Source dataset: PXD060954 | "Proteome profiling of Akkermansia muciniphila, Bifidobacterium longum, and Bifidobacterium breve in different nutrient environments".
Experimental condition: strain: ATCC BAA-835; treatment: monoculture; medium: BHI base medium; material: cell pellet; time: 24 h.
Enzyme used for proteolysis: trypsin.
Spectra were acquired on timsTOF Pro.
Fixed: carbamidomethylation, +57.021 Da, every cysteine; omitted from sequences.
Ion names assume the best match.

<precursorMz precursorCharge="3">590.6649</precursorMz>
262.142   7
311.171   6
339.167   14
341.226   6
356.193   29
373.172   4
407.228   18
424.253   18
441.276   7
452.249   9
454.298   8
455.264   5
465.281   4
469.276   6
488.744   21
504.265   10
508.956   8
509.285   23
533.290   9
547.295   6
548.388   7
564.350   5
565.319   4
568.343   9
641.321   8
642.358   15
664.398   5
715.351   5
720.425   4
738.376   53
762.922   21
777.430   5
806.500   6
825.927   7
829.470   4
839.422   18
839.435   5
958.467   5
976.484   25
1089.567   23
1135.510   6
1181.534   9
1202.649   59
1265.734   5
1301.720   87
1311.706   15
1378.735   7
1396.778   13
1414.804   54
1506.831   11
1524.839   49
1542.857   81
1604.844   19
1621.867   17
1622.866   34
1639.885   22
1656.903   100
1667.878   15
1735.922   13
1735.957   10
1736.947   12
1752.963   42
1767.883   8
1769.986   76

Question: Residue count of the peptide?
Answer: 15 residues long.

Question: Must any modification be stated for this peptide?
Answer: No, there is none to report.

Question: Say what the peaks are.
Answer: 262.142 (y2+), 504.265 (y4+), 641.321 (y5+), 738.376 (y6+), 839.422 (y7+), 976.484 (y8+), 488.744 (y8++), 1089.567 (y9+), 1202.649 (y10+), 1301.720 (y11+), 1414.804 (y12+), 1542.857 (y13+), 1656.903 (y14+), 356.193 (b3+), 469.276 (b4+), 568.343 (b5+), 373.172 (y3-H2O+), 958.467 (y8-H2O+), 642.358 (y11-H2O++), 1396.778 (y12-H2O+), 1524.839 (y13-H2O+), 762.922 (y13-H2O++), 1639.885 (y14-NH3+), 339.167 (b3-NH3+), 452.249 (b4-NH3+), 664.398 (b6-NH3+), 1769.986 (p+), 454.298 (int QLVL), 465.281 (int LIHT)

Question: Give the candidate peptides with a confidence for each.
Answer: LNQLVLIHTPHLEDK
Conf.: 99%

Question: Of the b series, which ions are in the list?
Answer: b3, b4 and b5.

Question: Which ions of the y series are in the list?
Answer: y2, y4, y5, y6, y7, y8, y9, y10, y11, y12, y13 and y14.

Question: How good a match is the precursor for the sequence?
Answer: Calculation gives m/z 590.6685, hence an error of -6.0 ppm.